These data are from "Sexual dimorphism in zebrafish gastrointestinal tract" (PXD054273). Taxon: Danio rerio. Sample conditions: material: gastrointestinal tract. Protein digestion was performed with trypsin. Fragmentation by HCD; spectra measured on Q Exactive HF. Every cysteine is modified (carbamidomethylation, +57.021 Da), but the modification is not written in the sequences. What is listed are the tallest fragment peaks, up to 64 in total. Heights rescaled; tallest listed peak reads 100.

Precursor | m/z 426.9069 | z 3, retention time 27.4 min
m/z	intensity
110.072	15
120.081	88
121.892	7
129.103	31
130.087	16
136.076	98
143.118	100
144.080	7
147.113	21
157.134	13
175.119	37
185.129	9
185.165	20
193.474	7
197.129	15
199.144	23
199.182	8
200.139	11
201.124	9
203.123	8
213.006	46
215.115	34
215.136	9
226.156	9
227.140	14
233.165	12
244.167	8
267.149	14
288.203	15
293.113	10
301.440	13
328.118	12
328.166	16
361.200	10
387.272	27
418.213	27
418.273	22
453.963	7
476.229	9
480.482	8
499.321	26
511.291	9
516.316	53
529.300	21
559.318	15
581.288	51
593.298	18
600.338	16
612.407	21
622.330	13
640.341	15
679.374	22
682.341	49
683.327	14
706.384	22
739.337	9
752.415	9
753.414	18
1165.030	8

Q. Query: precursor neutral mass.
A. Computed: 1277.699 Da. Method: (m/z − 1.00728) × 3.

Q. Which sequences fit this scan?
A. KVVDSAYEVIR (near certain)

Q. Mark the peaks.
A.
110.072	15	?
120.081	88	?
121.892	7	?
129.103	31	?
130.087	16	?
136.076	98	imm. Y
143.118	100	?
144.080	7	?
147.113	21	?
157.134	13	?
175.119	37	y1
185.129	9	?
185.165	20	?
193.474	7	?
197.129	15	?
199.144	23	?
199.182	8	?
200.139	11	?
201.124	9	?
203.123	8	?
213.006	46	?
215.115	34	?
215.136	9	?
226.156	9	?
227.140	14	?
233.165	12	?
244.167	8	?
267.149	14	?
288.203	15	y2
293.113	10	?
301.440	13	?
328.118	12	?
328.166	16	?
361.200	10	?
387.272	27	y3
418.213	27	?
418.273	22	?
453.963	7	?
476.229	9	?
480.482	8	?
499.321	26	?
511.291	9	b5-H2O
516.316	53	y4
529.300	21	b5
559.318	15	?
581.288	51	?
593.298	18	?
600.338	16	b6
612.407	21	?
622.330	13	?
640.341	15	?
679.374	22	y5
682.341	49	?
683.327	14	?
706.384	22	?
739.337	9	?
752.415	9	?
753.414	18	?
1165.030	8	?

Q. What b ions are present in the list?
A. b5 and b6.

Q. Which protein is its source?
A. L-lactate dehydrogenase B-B chain (ldhbb, Q6DGK2), residues 234 to 244.

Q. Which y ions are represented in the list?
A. y1, y2, y3, y4 and y5.

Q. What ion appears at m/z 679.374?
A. The ion y5 gives the peak at m/z 679.374; it corresponds to the last 5 residues (YEVIR), charge 1+.